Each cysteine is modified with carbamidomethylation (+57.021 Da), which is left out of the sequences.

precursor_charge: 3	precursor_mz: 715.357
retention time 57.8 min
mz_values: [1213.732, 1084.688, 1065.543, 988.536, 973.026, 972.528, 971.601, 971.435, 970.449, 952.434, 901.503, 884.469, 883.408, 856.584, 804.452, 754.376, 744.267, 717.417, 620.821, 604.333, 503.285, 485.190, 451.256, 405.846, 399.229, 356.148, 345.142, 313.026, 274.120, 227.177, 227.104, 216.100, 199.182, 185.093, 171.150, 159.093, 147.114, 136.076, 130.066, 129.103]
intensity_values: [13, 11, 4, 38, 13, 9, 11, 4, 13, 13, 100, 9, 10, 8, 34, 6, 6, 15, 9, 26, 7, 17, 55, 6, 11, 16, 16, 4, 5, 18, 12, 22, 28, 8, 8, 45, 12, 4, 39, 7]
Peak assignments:
mz,ion
147.11,y1
503.29,y4
604.33,y5
717.42,y6
804.45,y7
901.50,y8
451.26,y8^2
988.54,y9
227.18,b2
399.23,b4
754.38,b7
883.41,b8
970.45,b9
129.10,y1-H2O
130.07,y2-NH3^2
884.47,y8-NH3
952.43,b9-H2O
199.18,a2
185.09,int(SP)
216.10,int(TN)
227.10,int(PE)
274.12,int(SW)
356.15,int(PEE)
485.19,int(PEEE)
159.09,immonium W
Candidates, best first:
1. ILGDPEEESWSPSLTNLEK, 99%
Chemical formula: C94H146N22O35
Calculated mass: 2143.0321 Da
Matched intensity: 82%
Protein match: Chromobox protein homolog 8 (CBX8, Q9HC52)
Protein positions: 342-360
Protein's organism: Homo sapiens
Order not fixed by the main ion series: G3-D4, P5-E7, N16-E18

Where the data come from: Origin (species): Homo sapiens. The digest was prepared with trypsin. The experiment used HCD for fragmentation.